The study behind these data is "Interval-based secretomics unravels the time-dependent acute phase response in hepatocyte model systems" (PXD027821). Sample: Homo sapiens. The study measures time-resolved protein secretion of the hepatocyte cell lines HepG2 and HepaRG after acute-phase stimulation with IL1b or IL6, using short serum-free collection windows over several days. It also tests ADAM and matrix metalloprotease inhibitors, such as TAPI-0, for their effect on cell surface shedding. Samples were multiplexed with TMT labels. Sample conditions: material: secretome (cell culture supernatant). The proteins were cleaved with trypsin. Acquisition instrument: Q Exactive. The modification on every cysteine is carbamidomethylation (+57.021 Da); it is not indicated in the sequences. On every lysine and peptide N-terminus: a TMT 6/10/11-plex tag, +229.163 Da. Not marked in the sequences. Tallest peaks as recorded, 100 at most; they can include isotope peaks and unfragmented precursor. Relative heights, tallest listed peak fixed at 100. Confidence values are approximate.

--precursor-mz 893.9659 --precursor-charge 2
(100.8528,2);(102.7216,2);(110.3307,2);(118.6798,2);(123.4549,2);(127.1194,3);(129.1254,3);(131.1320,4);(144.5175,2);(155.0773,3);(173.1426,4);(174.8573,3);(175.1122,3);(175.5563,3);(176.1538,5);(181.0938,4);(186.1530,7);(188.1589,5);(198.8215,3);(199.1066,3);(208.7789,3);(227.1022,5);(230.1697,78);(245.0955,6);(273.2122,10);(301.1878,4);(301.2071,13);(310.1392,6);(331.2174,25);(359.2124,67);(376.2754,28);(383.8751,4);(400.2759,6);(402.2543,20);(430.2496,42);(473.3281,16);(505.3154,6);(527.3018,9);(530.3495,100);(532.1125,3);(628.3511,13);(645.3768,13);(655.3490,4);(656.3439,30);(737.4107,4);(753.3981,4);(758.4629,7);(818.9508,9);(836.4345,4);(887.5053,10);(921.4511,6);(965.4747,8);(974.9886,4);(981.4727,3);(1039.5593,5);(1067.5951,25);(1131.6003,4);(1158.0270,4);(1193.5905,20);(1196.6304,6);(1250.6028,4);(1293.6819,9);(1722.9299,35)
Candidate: EAPEPM(+15.99)ELDGPK
Chance of being right: 99%
Chemical formula: C72[13C]8H129N15[15N]2O26S | Calculated monoisotopic mass: 1785.9224 Da | Share of listed intensity explained: 76% | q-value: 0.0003 | Taxon: Homo sapiens | Measured neutral mass: 1785.917 Da | Order not shown by the fragments: none
Peak annotations: 530.35 (y3+) | 230.17 (cleaved tag) | 359.21 (b1+) | 430.25 (b2+) | 656.34 (b4+) | 376.28 (y1+) | 1067.60 (y8-CH4SO+) | 331.22 (a1+) | 402.25 (a2+) | 1193.59 (b9-CH4SO+) | 473.33 (y2+) | 645.38 (y4+) | 628.35 (y4-NH3+) | 887.51 (y6+) | 1293.68 (y10-CH4SO+) | 527.30 (b3+) | 965.47 (b7-CH4SO+) | 758.46 (y5+) | 1196.63 (y9-CH4SO+) | 245.10 (int(PM(+15.99))) | 227.10 (int(PE)) | 753.40 (b5+) | 836.43 (b6-CH4SO+) | 131.13 (reporter ion) | 1131.60 (y8+) | 1250.60 (b10-CH4SO+) | 199.11 (int(PE-CO)) | 127.12 (reporter ion) | 129.13 (reporter ion)